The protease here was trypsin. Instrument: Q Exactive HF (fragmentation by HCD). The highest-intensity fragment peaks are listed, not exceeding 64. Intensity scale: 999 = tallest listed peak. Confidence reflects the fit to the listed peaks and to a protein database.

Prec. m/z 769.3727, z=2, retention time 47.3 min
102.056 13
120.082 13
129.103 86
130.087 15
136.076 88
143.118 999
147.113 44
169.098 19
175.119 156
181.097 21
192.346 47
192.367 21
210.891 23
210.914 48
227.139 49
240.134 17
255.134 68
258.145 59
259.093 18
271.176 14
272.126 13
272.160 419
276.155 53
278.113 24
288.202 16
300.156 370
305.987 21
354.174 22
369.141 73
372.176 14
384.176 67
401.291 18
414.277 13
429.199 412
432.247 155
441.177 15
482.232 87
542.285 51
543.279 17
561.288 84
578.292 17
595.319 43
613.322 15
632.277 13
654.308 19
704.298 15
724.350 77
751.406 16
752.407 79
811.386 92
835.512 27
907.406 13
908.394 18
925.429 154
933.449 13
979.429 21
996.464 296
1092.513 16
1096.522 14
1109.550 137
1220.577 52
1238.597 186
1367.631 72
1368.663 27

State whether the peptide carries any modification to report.
Yes, the peptide is modified: carbamidomethylation on the N-terminus.

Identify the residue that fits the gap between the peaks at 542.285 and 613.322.
The gap is 71.037, which matches alanine (A), residue mass 71.037.

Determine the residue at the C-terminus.
K = lysine.

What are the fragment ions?
- immonium E, 102.06
- y1-18, 129.10
- y1-17, 130.09
- immonium Y, 136.08
- a1, 143.12
- y1, 147.11
- y2-18, 258.15
- EE internal, 259.09
- a2, 272.16
- y2, 276.16
- b2, 300.16
- EEI internal, 372.18
- b3, 429.20
- y4, 432.25
- b4, 542.29
- y5-18, 543.28
- y5, 561.29
- b5, 613.32
- y6, 724.35
- y7, 811.39
- y8-18, 907.41
- y8-17, 908.39
- y8, 925.43
- y9-17, 979.43
- y9, 996.46
- y10-17, 1092.51
- y10, 1109.55
- y11-18, 1220.58
- y11, 1238.60
- y12, 1367.63

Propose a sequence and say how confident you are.
[Carbamidomethyl]-LEEIANSYEGVEK
Estimated confidence: highly likely, 85%
Other candidates: anything else - less likely, 15%

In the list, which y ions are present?
y1, y2, y4, y5, y6, y7, y8, y9, y10, y11 and y12.

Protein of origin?
Ribonuclease Y (rny, Q18BJ3), residues 441 to 453.

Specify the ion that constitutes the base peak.
m/z 143.118 is labelled a1, which refers to the first residue (L), charge 1+, minus CO.